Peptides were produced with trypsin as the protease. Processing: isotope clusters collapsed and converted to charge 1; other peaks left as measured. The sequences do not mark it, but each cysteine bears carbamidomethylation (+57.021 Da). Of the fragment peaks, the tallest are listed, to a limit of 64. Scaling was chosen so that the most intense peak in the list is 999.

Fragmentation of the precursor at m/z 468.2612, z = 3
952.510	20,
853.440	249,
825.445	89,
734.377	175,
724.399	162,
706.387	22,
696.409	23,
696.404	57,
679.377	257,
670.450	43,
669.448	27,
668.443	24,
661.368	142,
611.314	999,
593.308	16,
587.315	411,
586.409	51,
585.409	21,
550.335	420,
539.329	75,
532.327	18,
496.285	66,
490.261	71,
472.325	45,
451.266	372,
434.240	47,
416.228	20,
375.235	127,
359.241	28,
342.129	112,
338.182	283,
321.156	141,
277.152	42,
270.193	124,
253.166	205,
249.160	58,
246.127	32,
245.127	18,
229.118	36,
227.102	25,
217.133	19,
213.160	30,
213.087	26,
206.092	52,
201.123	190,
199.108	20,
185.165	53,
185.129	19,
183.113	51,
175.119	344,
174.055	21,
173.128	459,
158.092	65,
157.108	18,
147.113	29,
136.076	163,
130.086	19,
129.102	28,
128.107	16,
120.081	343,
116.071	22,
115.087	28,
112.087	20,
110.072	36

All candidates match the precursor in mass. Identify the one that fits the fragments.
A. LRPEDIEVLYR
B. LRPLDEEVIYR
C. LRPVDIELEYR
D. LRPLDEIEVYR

A fits best. Matching the b and y ions to the spectrum gives 11 for A, 9 for B, 3 for C and 5 for D.

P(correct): 0.99
Ion assignments: imm. R-NH3 (112.087) | imm. Y (136.076) | y1-H2O (157.108) | y1-NH3 (158.092) | y1 (175.119) | internal VL-CO (185.165) | internal PE-CO (199.108) | internal DI-CO (201.123) | internal VL (213.160) | internal PE (227.102) | internal DI (229.118) | b2-NH3 (253.166) | b2 (270.193) | y2-NH3 (321.156) | y2 (338.182) | internal PED (342.129) | y3-NH3 (434.240) | y3 (451.266) | b4 (496.285) | y4-H2O (532.327) | y4 (550.335) | b5-H2O (593.308) | b5 (611.314) | y5-H2O (661.368) | y5 (679.377) | a6 (696.404) | b6-H2O (706.387) | b6 (724.399) | a7 (825.445) | b7 (853.440) | b8 (952.510)